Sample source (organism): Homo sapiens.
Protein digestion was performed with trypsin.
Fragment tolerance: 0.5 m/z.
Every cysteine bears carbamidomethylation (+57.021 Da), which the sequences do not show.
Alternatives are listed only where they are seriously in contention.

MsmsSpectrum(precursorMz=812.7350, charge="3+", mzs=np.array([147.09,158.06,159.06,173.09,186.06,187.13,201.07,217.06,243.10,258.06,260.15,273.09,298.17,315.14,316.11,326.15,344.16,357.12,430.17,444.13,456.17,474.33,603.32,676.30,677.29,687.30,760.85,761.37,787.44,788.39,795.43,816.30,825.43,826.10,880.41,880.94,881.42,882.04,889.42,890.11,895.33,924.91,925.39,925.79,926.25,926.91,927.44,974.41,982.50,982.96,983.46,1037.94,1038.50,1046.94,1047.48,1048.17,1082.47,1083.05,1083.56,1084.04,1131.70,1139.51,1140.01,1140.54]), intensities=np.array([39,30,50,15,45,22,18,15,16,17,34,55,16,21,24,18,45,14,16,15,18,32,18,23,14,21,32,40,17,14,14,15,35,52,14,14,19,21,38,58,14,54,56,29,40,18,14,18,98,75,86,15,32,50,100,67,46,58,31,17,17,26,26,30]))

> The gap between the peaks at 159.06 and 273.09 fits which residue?
Here the gap is 114.03, a match for asparagine (N) with its residue mass of 114.04.

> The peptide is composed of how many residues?
22 residues in total.

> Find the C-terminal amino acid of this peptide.
K, that is, lysine.

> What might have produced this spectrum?
SANAEDAQEFSDVERAIETLIK (prob. 99%)

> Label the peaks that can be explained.
y1	147.09
y2	260.15
y4	474.33
y5	603.32
y7	787.44
y12^2	687.30
y13^2	761.37
y15^2	889.42
y16^2	925.39
y17^2	982.50
y18^2	1047.48
y19^2	1082.47
y20^2	1140.01
b2	159.06
b3	273.09
b4	344.16
y15-H2O^2	880.41
b4-H2O	326.15
b5-NH3	456.17
a4	316.11
b15-H2O^2 or y14-H2O^2	816.30
y14^2 or b15^2	825.43

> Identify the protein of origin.
Protein S100-A14 (S100A14, Q9HCY8), residues 6 to 27.

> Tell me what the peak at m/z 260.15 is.
m/z 260.15: y2, the last 2 residues (IK), charge 1+.

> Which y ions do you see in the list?
y1, y2, y4, y5, y7, y12, y13, y15, y16, y17, y18, y19 and y20.

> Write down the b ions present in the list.
b2, b3 and b4.